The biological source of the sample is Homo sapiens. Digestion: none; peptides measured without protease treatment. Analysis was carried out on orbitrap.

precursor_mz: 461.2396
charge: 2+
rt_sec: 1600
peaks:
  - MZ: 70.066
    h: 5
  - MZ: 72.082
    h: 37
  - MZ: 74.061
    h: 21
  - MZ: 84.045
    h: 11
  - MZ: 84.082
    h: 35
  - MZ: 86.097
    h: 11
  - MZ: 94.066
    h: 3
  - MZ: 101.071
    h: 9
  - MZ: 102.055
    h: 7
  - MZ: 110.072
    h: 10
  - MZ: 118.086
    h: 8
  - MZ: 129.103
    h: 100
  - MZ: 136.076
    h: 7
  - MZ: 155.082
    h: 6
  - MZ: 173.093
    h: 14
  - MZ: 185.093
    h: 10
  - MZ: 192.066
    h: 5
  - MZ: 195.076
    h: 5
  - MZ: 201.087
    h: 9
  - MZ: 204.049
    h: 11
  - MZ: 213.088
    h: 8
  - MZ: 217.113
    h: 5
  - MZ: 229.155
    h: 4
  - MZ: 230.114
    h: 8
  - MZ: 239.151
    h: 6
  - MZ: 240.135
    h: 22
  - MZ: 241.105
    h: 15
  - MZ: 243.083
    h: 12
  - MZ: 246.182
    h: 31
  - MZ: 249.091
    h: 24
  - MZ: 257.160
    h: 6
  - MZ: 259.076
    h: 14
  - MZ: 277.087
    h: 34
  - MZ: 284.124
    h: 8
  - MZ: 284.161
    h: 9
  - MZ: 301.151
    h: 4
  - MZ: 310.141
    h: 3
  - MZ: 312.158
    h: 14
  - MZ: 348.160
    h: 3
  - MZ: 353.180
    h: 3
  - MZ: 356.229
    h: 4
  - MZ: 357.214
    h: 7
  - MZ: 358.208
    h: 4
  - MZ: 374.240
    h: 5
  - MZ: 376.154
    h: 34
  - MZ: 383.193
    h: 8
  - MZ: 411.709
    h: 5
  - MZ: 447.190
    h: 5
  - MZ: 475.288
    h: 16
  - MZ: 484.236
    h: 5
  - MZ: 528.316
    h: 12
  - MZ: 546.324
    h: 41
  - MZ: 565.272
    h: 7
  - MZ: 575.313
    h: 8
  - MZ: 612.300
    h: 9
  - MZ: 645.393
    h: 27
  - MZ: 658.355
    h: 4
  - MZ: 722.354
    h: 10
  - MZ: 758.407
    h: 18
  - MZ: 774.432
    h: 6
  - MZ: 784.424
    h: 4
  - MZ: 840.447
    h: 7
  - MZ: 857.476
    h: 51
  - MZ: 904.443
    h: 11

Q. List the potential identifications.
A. M[+15.9949]EVATQKV
ID confidence: firm, 99%

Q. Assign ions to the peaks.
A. 72.082 imm V | 74.061 imm T | 84.045 imm E-H2O | 84.082 imm K-NH3 | 101.071 imm Q | 102.055 imm E | 118.086 y1 | 213.088 b2-CH4SO | 229.155 y2-NH3 | 246.182 y2 | 249.091 a2 | 259.076 b2-H2O | 277.087 b2 | 301.151 int. ATQ | 312.158 b3-CH4SO | 348.160 a3 | 356.229 y3-H2O | 357.214 y3-NH3 | 358.208 int. TQK | 374.240 y3 | 376.154 b3 | 383.193 b4-CH4SO | 447.190 b4 | 475.288 y4 | 528.316 y5-H2O | 546.324 y5 | 612.300 b6-CH4SO | 645.393 y6 | 774.432 y7

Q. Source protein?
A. Serine/threonine-protein kinase MRCK beta (CDC42BPB, Q9Y5S2), residues 605 to 612.

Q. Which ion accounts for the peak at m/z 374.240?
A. The peak at m/z 374.240 is the ion y3, which here means the last 3 residues (QKV), charge 1+.